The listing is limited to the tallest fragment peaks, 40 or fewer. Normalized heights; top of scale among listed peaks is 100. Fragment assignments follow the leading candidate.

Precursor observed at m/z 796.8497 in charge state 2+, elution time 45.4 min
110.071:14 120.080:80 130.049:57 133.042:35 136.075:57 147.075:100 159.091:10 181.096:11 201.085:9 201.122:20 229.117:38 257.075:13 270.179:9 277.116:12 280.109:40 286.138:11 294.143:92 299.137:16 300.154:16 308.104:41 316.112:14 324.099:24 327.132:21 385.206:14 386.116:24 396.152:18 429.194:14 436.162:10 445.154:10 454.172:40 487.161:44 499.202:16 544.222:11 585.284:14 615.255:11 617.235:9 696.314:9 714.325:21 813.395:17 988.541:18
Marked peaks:
120.080  immonium F
130.049  y1-NH3
133.042  immonium C(cam)
136.075  immonium Y
147.075  y1
201.085  internal EA
201.122  a2
229.117  b2
270.179  internal LGV
277.116  y2-NH3
280.109  internal C[+57.0215]F-CO
286.138  internal DLG
294.143  y2
299.137  internal YY-CO
300.154  b3
308.104  internal C[+57.0215]F
316.112  internal AED
324.099  internal YC[+57.0215]
327.132  internal YY
385.206  internal DLGV
429.194  b4
436.162  y3-H2O
445.154  internal EAED
454.172  y3
487.161  internal YYC[+57.0215]
544.222  b5
617.235  y4
696.314  b7-H2O
714.325  b7
813.395  b8
Proposed peptides:
  VEAEDLGVYYC[+57.0215]FQ (0.99)
Matched intensity: 86%
Cleavages seen: 10 of 12
Stretches of unproven order: V1-E2, L6-G7

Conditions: Cleaved with trypsin. Spectra were acquired by HCD fragmentation; the instrument was Q Exactive.